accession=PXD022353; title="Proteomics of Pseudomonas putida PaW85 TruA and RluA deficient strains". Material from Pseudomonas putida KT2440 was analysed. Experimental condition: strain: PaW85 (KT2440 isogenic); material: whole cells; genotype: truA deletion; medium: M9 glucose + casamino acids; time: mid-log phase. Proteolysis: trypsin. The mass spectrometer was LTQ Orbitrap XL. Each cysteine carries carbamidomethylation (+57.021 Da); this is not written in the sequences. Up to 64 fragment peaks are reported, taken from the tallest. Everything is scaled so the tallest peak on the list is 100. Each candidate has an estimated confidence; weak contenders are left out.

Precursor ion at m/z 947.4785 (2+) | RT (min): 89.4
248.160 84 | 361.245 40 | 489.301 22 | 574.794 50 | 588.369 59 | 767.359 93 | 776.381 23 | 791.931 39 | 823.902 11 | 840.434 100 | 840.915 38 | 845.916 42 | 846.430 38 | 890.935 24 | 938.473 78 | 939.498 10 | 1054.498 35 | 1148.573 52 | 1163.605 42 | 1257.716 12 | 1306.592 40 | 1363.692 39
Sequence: ITGAGMAESHVHDVQITK
Confidence: 99%
Modifications: none
Chemical formula: C80H132N24O27S
Calculated mass: 1892.9414 Da
Error: +0.5 ppm
Explained intensity: 61%
Bond coverage: 9 of 17
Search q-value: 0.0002
Protein: Inosine-5'-monophosphate dehydrogenase (guaB, Q88P22)
Location: 464-481
Taxon: Pseudomonas putida
Precursor neutral mass: 1892.942 Da
Explained peaks: y2 (248.160); y3 (361.245); y4 (489.301); y5 (588.369); b15²⁺ (767.359); y14²⁺ (776.381); b16²⁺ (823.902); y17²⁺ (890.935); precursor-H2O²⁺ (938.473); b11 (1054.498); y10 (1163.605); b13 (1306.592); y12 (1363.692)